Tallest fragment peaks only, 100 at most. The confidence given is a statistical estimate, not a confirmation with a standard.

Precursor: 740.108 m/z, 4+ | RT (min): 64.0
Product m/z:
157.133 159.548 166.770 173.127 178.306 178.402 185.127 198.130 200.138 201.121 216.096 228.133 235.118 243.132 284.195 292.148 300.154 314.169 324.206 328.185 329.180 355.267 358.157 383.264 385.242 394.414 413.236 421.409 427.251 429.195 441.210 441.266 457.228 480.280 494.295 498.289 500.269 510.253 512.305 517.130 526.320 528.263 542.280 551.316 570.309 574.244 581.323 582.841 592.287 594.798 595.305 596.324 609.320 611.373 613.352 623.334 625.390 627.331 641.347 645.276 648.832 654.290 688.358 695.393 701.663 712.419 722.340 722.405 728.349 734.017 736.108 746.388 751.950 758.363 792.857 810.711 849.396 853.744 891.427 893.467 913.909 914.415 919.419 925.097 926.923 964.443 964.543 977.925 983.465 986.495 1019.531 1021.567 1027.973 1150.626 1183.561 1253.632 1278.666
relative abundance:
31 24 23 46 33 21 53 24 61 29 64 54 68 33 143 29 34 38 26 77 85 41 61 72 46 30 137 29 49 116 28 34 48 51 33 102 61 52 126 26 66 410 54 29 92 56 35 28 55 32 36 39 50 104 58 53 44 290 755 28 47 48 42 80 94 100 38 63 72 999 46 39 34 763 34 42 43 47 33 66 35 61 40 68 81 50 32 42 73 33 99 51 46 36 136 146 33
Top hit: LATDKNDPHLC[Carbamidomethyl]D[Carbamidomethyl]FIETHYLNEQVK
Posterior probability: 30%
Lower-ranked matches: LATDKNDPHLC[Carbamidomethyl]DFIETH[Carbamidomethyl]YLNEQVK (5%)
The peaks do not settle the modification site.
Fragment ions for the leading candidate: y17+++ (734.02), b7+ (758.36), y16+++ (701.66), y14++ (926.92), y15++ (983.47), y22+++ (925.10), y7+ (893.47), b15++ isotope (914.42), b2+ (185.13), b16++ (964.44), b14++ (849.40), b15++ (913.91), b13++ (792.86), a2+ (157.13)

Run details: Sample species: Homo sapiens. Exploratory study of the proteome of neuromelanin granules and the surrounding substantia nigra tissue, isolated by laser microdissection from post-mortem brains of dementia with Lewy bodies cases and healthy controls. Global label-free data-dependent proteomics was validated by targeted parallel reaction monitoring. Peptides were generated by digestion with trypsin. How were the spectra acquired? On Orbitrap Fusion Lumos, using HCD.